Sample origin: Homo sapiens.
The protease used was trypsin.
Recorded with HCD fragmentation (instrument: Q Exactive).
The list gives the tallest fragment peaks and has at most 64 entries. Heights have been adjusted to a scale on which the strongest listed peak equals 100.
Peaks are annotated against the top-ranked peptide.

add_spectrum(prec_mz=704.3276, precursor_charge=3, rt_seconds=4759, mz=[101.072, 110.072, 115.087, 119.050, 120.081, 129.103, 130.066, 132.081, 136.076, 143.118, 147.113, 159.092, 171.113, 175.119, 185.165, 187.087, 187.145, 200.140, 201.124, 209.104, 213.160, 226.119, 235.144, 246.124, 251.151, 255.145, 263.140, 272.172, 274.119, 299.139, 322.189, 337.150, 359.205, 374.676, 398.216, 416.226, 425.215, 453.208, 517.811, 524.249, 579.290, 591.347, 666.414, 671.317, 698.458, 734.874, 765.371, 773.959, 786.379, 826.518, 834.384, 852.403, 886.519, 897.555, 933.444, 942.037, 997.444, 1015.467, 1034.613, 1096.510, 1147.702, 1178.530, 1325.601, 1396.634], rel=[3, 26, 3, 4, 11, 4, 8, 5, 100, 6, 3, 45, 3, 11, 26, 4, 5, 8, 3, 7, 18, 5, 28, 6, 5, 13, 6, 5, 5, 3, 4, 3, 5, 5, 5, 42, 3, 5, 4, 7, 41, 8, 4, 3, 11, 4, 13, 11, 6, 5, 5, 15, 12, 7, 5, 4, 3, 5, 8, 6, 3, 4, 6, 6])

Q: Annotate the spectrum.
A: 136.076 (imm(Y)), 159.092 (imm(W)), 416.226 (y4), 579.290 (y5), 235.144 (a2), 110.072 (imm(H)), 852.403 (y7), 255.145 (y2-NH3), 765.371 (y6), 175.119 (y1), 120.081 (imm(F)), 209.104 (int. HA), 786.379 (b7), 1096.510 (b9), 246.124 (int. SW-CO), 1325.601 (y10), 263.140 (b2), 1396.634 (y11), 272.172 (y2), 1015.467 (y8), 453.208 (int. SDLH), 933.444 (b8), 274.119 (int. SW), 834.384 (y7-H2O), 251.151 (int. LH), 398.216 (y4-H2O), 374.676 (y6-NH3++), 359.205 (y3), 1178.530 (y9), 322.189 (int. LHA)

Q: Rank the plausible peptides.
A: VYSDLHAFYYSWYGSPR 99%

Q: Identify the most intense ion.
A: Ion: imm(Y). m/z: 136.076. Corresponds to the immonium ion of tyrosine.